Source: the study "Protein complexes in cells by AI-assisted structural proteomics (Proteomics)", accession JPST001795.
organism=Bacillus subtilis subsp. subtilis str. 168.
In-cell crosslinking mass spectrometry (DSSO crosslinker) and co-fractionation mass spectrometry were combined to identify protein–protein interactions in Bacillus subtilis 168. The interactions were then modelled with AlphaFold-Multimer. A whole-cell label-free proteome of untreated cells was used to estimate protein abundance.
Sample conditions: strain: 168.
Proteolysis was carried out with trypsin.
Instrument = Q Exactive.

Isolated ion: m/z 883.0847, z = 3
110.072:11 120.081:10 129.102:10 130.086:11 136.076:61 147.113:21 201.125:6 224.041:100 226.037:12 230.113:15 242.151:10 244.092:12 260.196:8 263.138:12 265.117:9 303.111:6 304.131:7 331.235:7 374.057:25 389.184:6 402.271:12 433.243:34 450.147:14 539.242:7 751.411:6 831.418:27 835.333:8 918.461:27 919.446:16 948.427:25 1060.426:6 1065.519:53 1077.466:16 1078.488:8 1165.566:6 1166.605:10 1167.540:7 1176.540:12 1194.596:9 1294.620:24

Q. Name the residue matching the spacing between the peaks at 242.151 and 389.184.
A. The residue matching the gap of 147.033 is methionine (M) with oxidation, residue mass 147.035.

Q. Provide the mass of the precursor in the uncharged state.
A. 2646.232 Da. Working: subtract the proton mass 1.00728 from the m/z, then multiply by 3.

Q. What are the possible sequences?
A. LQM[+15.9949]QGM[+15.9949]NLELYTQFSGQDEAALK (very high, 99%)

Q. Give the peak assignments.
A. imm(F) = 120.081 | y1-H2O = 129.102 | y1-NH3 = 130.086 | imm(Y) = 136.076 | y1 = 147.113 | int TQ = 230.113 | b2 = 242.151 | int QD = 244.092 | y2 = 260.196 | int YT = 265.117 | y3 = 331.235 | b3 = 389.184 | y4 = 402.271 | y8 = 831.418 | b7 = 835.333 | y9 = 918.461 | b8 = 948.427 | y10 = 1065.519 | b9 = 1077.466 | y11-NH3 = 1176.540 | y12 = 1294.620

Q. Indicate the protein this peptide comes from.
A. Trigger factor (tig, P80698), residues 324 to 346.